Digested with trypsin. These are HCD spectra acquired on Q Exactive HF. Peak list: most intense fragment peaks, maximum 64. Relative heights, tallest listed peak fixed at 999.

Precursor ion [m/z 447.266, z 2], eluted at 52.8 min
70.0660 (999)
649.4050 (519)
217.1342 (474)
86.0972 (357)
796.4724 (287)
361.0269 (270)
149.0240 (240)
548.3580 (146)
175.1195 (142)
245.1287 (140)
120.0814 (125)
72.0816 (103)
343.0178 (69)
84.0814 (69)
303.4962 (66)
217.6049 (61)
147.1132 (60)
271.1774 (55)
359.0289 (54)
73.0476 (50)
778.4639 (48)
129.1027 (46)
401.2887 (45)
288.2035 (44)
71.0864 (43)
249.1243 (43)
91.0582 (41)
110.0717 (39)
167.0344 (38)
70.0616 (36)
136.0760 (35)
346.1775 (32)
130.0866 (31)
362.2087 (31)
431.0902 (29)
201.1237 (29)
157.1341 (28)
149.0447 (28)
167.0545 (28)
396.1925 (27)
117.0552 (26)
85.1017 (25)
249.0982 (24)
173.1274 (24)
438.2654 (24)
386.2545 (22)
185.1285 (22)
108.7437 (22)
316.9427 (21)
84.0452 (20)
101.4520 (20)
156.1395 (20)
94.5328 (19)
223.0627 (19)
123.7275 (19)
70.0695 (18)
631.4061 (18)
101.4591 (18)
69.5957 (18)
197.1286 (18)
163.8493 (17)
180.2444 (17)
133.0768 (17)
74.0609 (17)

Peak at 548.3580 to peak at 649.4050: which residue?
The gap comes to 101.0470. The residue that fits is threonine (T), residue mass 101.0477.

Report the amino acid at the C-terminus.
Residue: arginine (R).

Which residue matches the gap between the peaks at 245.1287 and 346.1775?
Difference 101.0488, in line with threonine (T) (residue mass 101.0477).

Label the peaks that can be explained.
m/z 175.1195: y1
m/z 288.2035: y2
m/z 401.2887: y3
m/z 548.3580: y4
m/z 649.4050: y5
m/z 796.4724: y6
m/z 245.1287: b2
m/z 346.1775: b3
m/z 271.1774: y2-NH3
m/z 778.4639: y6-H2O
m/z 217.1342: a2
m/z 438.2654: precursor-H2O^2
m/z 249.1243: int. FT
m/z 362.2087: int. TFI
m/z 396.1925: int. FTF
m/z 70.0660: imm P
m/z 74.0609: imm T
m/z 86.0972: imm L/I
m/z 120.0814: imm F

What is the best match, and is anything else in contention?
#1 PFTFIIR, probability 0.99